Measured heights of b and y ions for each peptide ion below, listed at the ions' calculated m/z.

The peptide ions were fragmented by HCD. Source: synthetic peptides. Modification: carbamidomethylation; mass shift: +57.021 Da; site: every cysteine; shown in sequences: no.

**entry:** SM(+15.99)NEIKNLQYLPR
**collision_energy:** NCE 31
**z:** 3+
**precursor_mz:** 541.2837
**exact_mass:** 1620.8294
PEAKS
175.119|76 <y1>
235.075|273 <b2>
272.172|362 <y2>
274.663|11 <y4^2>
338.692|10 <y5^2>
349.118|65 <b3>
385.256|267 <y3>
395.235|13 <y6^2>
417.195|17 <b7^2>
473.737|43 <b8^2>
478.160|132 <b4>
516.303|209 <y8^2>
548.319|1000 <y4>
572.846|215 <y9^2>
591.244|87 <b5>
637.367|69 <y10^2>
676.378|583 <y5>
694.388|527 <y11^2>
719.339|41 <b6>
789.462|195 <y6>
833.382|136 <b7>
903.505|443 <y7>
946.466|48 <b8>
1031.600|180 <y8>
1074.525|12 <b9>
1144.684|32 <y9>

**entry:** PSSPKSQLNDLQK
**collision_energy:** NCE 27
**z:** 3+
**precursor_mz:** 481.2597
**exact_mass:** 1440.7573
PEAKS
147.113|137 <y1>
185.092|150 <b2>
249.140|14 <b5^2>
272.124|40 <b3>
275.171|46 <y2>
292.656|14 <b6^2>
356.685|20 <b7^2>
365.708|10 <y6^2>
369.177|7 <b4>
388.255|114 <y3>
413.227|24 <b8^2>
429.738|7 <y7^2>
470.248|22 <b9^2>
473.254|11 <y8^2>
497.272|34 <b5>
503.282|44 <y4>
527.762|277 <b10^2>
537.301|62 <y9^2>
584.304|66 <b6>
585.828|408 <y10^2>
617.325|158 <y5>
629.344|569 <y11^2>
648.333|36 <b12^2>
672.859|1000 <y12^2>
712.362|17 <b7>
730.409|120 <y6>
825.446|14 <b8>
858.468|21 <y7>
945.500|103 <y8>
1054.516|32 <b10>
1073.595|13 <y9>
1167.600|22 <b11>
1170.648|11 <y10>

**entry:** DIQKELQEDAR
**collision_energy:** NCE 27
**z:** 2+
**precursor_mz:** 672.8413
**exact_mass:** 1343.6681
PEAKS
175.119|60 <y1>
229.118|239 <b2>
246.156|1000 <y2>
357.177|256 <b3>
361.183|75 <y3>
485.272|50 <b4>
490.226|121 <y4>
494.757|231 <y8^2>
550.267|476 <b9^2>
558.786|443 <y9^2>
614.314|212 <b5>
615.328|344 <y10^2>
618.284|283 <y5>
727.398|118 <b6>
731.368|464 <y6>
855.457|51 <b7>
860.411|768 <y7>
984.500|36 <b8>
988.506|531 <y8>
1099.527|430 <b9>
1116.564|152 <y9>
1170.564|19 <b10>

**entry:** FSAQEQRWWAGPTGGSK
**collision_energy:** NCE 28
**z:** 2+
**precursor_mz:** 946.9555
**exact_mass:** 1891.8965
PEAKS
147.113|124 <y1>
234.145|149 <y2>
235.108|55 <b2>
291.166|191 <y3>
348.188|466 <y4>
434.203|66 <b4>
546.288|432 <y6>
603.310|971 <y7>
665.836|114 <y12^2>
674.347|707 <y8>
722.841|61 <b12^2>
730.357|62 <y13^2>
794.387|172 <y14^2>
829.905|576 <y15^2>
830.387|70 <b15^2>
847.406|288 <b7>
860.426|364 <y9>
873.421|332 <y16^2>
873.903|118 <b16^2>
1033.485|251 <b8>
1046.505|190 <y10>
1202.607|131 <y11>
1219.564|702 <b9>
1290.601|1000 <b10>
1330.665|208 <y12>
1347.623|514 <b11>
1459.708|155 <y13>
1545.723|219 <b13>
1587.766|49 <y14>
1602.745|102 <b14>
1659.766|154 <b15>

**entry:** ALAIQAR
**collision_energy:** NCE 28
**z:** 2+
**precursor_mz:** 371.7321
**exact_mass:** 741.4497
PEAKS
175.119|43 <y1>
185.128|280 <b2>
244.153|15 <y4^2>
246.156|28 <y2>
256.166|68 <b3>
279.672|7 <y5^2>
336.214|18 <y6^2>
374.215|185 <y3>
487.299|231 <y4>
558.336|1000 <y5>
671.420|26 <y6>

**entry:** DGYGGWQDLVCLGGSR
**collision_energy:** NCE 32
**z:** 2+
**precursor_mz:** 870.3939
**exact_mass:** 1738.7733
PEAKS
173.056|16 <b2>
175.119|87 <y1>
262.151|71 <y2>
319.172|98 <y3>
336.119|70 <b3>
376.194|511 <y4>
393.140|49 <b4>
450.162|76 <b5>
489.278|241 <y5>
552.777|11 <y10^2>
636.241|102 <b6>
645.817|8 <y11^2>
649.309|1000 <y6>
748.377|590 <y7>
764.300|55 <b7>
784.370|20 <y14^2>
861.461|451 <y8>
879.327|41 <b8>
976.488|771 <y9>
992.411|31 <b9>
1091.479|14 <b10>
1104.547|684 <y10>
1290.626|174 <y11>
1347.647|169 <y12>
1404.669|233 <y13>

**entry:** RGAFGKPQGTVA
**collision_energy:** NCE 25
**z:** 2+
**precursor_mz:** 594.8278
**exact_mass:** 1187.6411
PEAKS
189.123|31 <y2>
214.130|5 <b2>
285.167|24 <b3>
290.171|7 <y3>
347.193|14 <y4>
357.706|10 <b7^2>
421.735|37 <b8^2>
432.235|44 <b4>
450.246|63 <b9^2>
475.251|10 <y5>
489.257|30 <b5>
500.770|357 <b10^2>
550.304|1000 <b11^2>
572.304|269 <y6>
617.352|376 <b6>
700.399|6 <y7>
714.405|14 <b7>
842.463|39 <b8>
899.485|18 <b9>
1032.547|12 <y11>

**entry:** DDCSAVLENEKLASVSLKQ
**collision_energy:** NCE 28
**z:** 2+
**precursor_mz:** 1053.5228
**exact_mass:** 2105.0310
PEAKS
147.076|151 <y1>
231.061|86 <b2>
275.171|1000 <y2>
388.255|224 <y3>
391.092|339 <b3>
475.287|639 <y4>
478.124|143 <b4>
549.161|692 <b5>
574.356|133 <y5>
608.848|10 <y11^2>
648.229|643 <b6>
661.388|342 <y6>
673.370|21 <y12^2>
687.814|20 <b12^2>
723.332|41 <b13^2>
729.912|113 <y13^2>
732.425|231 <y7>
761.313|196 <b7>
766.849|42 <b14^2>
779.446|98 <y14^2>
814.965|87 <y15^2>
816.383|11 <b15^2>
845.509|171 <y8>
858.481|87 <y16^2>
859.899|32 <b16^2>
890.356|118 <b8>
938.496|178 <y17^2>
973.604|142 <y9>
980.488|24 <b18^2>
996.009|93 <y18^2>
1004.399|22 <b9>
1102.647|71 <y10>
1133.442|90 <b10>
1216.690|187 <y11>
1261.536|15 <b11>
1345.732|149 <y12>
1374.621|42 <b12>
1445.658|12 <b13>
1458.816|44 <y13>

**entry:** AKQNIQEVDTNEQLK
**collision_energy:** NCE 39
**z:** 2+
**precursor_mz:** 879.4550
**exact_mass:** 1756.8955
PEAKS
147.113|563 <y1>
200.139|1000 <b2>
260.197|448 <y2>
328.198|688 <b3>
388.255|281 <y3>
442.241|240 <b4>
517.298|294 <y4>
555.325|229 <b5>
631.341|329 <y5>
732.389|568 <y6>
812.426|53 <b7>
847.416|485 <y7>
911.495|56 <b8>
946.484|242 <y8>
1026.521|57 <b9>
1075.527|178 <y9>
1203.585|164 <y10>
1316.669|102 <y11>
1430.712|79 <y12>

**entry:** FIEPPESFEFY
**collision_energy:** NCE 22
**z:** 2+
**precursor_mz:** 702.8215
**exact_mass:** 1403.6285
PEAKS
182.081|843 <y1>
261.160|189 <b2>
329.150|601 <y2>
390.202|258 <b3>
458.192|63 <y3>
605.261|54 <y4>
692.293|49 <y5>
713.350|180 <b6>
800.383|124 <b7>
947.451|245 <b8>
1015.441|418 <y8>
1076.494|1000 <b9>
1223.562|625 <b10>

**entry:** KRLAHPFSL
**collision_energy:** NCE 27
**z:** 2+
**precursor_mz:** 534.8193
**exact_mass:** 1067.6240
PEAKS
110.071|13 <Imm-H>
132.102|5 <y1>
219.134|47 <y2>
285.203|17 <b2>
303.695|41 <b5^2>
352.222|158 <b6^2>
366.202|27 <y3>
425.756|729 <b7^2>
463.255|457 <y4>
469.272|369 <b8^2>
470.772|14 <y8^2>
600.314|22 <y5>
606.383|1000 <b5>
671.351|9 <y6>
703.436|13 <b6>
784.435|19 <y7>
850.505|35 <b7>